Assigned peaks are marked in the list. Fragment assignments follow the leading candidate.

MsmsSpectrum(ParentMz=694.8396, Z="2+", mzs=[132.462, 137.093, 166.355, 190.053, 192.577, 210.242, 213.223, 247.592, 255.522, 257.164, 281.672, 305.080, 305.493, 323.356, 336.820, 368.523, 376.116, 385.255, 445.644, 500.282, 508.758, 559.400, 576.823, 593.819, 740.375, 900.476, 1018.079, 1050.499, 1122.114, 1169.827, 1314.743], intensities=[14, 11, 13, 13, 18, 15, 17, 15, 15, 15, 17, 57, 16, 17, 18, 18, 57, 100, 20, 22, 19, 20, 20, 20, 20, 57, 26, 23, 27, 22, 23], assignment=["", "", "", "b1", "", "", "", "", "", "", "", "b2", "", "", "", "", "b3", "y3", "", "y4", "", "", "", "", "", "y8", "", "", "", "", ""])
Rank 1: [+42.0106]-M[+15.9949]DAIDSVVDPLR
Assignment confidence: 0.99
Runners-up: none close
Modified residues: acetylation on the N-terminus and oxidation on M1
Elemental formula: C58H97N15O22S
Error: -0.5 ppm
Share of listed intensity explained: 40%
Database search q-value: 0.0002

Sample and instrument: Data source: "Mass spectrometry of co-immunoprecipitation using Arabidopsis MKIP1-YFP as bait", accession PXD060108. The specimen is from Arabidopsis thaliana. Experimental condition: strain: Col-0; extract: anti-YFP co-immunoprecipitate. The digesting enzyme was trypsin. Note that the instrument was Q Exactive. Charge deconvolution was applied to those fragments whose charge was readable.